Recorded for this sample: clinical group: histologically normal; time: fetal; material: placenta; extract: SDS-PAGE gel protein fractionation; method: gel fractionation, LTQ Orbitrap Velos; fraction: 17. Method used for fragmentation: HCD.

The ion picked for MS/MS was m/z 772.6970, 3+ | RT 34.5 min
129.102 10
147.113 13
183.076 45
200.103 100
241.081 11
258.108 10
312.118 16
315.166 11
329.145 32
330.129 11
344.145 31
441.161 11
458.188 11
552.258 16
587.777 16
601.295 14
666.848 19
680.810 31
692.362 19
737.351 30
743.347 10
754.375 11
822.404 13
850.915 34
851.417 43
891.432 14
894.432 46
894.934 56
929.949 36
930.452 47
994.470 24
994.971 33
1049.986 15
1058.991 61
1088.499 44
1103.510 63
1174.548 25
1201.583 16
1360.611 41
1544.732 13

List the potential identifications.
1. AQEEASGVALGEAPDHSYESLR: secure

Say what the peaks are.
y6: 754.375
y7: 891.432
y9: 1103.510
y9++: 552.258
y10: 1174.548
y10++: 587.777
y12: 1360.611
y12++: 680.810
y13++: 737.351
y14: 1544.732
y15++: 822.404
y16++: 850.915
y17++: 894.432
y18++: 929.949
y19++: 994.470
y20++: 1058.991
b2: 200.103
b3: 329.145
b4: 458.188
y20-H2O++: 1049.986
b2-NH3: 183.076
b3-NH3: 312.118
b4-NH3: 441.161
internal-QE: 258.108
internal-ASGV: 315.166
internal-EEA: 330.129
y16++ M+1: 851.417
y17++ M+1: 894.934
y18++ M+1: 930.452
y19++ M+1: 994.971